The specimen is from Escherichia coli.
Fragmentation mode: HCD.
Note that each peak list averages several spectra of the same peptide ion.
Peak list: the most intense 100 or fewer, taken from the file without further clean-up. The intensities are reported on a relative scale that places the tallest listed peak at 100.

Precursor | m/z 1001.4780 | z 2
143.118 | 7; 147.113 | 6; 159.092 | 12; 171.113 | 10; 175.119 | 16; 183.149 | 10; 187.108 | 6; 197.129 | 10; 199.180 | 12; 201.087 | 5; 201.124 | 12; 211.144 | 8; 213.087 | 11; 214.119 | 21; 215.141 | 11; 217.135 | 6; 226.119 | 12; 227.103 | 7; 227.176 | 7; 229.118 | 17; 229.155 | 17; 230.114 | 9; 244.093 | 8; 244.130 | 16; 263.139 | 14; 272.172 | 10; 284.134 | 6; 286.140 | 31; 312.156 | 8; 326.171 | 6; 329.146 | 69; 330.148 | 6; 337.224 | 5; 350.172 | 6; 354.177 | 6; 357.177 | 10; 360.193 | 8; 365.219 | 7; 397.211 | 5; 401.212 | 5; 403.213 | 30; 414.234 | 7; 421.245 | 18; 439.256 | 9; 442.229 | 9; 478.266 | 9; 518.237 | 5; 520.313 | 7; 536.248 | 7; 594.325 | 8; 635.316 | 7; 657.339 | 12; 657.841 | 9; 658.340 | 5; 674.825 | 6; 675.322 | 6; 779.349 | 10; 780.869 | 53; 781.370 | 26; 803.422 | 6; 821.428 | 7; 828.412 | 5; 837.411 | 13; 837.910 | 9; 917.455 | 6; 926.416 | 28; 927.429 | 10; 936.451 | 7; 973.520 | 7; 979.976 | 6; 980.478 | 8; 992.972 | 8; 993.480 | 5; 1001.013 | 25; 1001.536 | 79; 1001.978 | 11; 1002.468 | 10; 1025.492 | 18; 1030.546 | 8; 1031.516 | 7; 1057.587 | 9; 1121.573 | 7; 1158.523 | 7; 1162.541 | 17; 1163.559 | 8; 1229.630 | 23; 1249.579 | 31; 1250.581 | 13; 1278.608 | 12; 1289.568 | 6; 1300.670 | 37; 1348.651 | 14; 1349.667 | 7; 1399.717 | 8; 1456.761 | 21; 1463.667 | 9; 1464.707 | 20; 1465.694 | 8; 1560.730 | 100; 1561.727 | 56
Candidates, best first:
  (+43.01)-GIDIPDVSHVFNFDMPR [99%]
Bonds covered: 14 of 16
Source protein: ATP-dependent RNA helicase SrmB (srmB, P21507)
Residues whose order the peaks leave open: G1-I2, N12-F13
Interpreted peaks:
- 175.119: y1+
- 272.172: y2+
- 403.213: y3+
- 518.237: y4+
- 779.349: y6+
- 926.416: y7+
- 1025.492: y8+
- 1162.541: y9+
- 1249.579: y10+
- 1348.651: y11+
- 674.825: y11++
- 1463.667: y12+
- 1560.730: y13+
- 780.869: y13++
- 837.411: y14++
- 214.119: b2+
- 329.146: b3+
- 442.229: b4+
- 828.412: y14-H2O++
- 414.234: a4+
- 992.972: p-NH3++
- 183.149: int(IP-CO)
- 187.108: int(VS)
- 201.124: int(ID-CO)
- 211.144: int(IP)
- 213.087: int(PD)
- 229.118: int(ID)
- 312.156: int(PDV)
- 326.171: int(DIP)
- 439.256: int(IDIP)
- 536.248: int(PDVSH)
- 635.316: int(PDVSHV)
- 330.148: b3+ iso1
- 675.322: y11++ iso1
- 781.370: y13++ iso1
- 837.910: y14++ iso1
- 927.429: y7+ iso1
- 993.480: p-NH3++ iso1
- 1163.559: y9+ iso1
- 1250.581: y10+ iso1
- 1349.667: y11+ iso1
- 1561.727: y13+ iso1